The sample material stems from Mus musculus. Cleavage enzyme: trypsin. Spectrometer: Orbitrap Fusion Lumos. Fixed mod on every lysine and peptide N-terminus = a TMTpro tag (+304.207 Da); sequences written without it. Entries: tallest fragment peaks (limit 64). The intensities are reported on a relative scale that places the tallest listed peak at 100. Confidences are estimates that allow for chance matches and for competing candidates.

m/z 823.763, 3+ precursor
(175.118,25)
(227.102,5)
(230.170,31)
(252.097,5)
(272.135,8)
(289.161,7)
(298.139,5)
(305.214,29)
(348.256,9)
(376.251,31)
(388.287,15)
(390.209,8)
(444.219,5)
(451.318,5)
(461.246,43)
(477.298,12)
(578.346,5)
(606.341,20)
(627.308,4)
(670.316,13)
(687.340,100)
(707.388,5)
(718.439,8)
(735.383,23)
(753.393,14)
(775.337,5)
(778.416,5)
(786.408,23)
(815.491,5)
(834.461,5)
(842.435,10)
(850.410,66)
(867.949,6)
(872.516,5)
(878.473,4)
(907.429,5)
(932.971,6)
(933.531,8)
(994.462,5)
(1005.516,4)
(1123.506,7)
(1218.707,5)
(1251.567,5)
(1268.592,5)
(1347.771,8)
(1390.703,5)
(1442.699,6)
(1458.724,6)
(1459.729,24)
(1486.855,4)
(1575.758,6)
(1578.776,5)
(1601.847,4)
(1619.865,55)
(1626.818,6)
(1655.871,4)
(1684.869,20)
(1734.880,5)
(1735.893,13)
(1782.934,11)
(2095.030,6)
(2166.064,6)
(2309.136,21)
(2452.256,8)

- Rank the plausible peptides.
  1. ATEEDGSEQKVPEATNR (0.99)

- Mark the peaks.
  m/z 175.118: y1
m/z 227.102: internal PE
m/z 272.135: y2-NH3
m/z 289.161: y2
m/z 298.139: internal PEA
m/z 305.214: cleaved tag
m/z 348.256: a1
m/z 376.251: b1
m/z 390.209: y3
m/z 444.219: y4-NH3
m/z 461.246: y4
m/z 477.298: b2
m/z 578.346: a3
m/z 606.341: b3
m/z 670.316: y6-NH3
m/z 687.340: y6
m/z 707.388: a4
m/z 735.383: b4
m/z 786.408: y7
m/z 842.435: b10++
m/z 850.410: b5
m/z 867.949: y13++
m/z 907.429: b6
m/z 994.462: b7
m/z 1123.506: b8
m/z 1218.707: y8
m/z 1251.567: b9
m/z 1601.847: y12-H2O
m/z 1619.865: y12
m/z 1734.880: y13
m/z 1782.934: b11

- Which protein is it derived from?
  Antithrombin-III (Serpinc1, P32261), residues 63 to 79.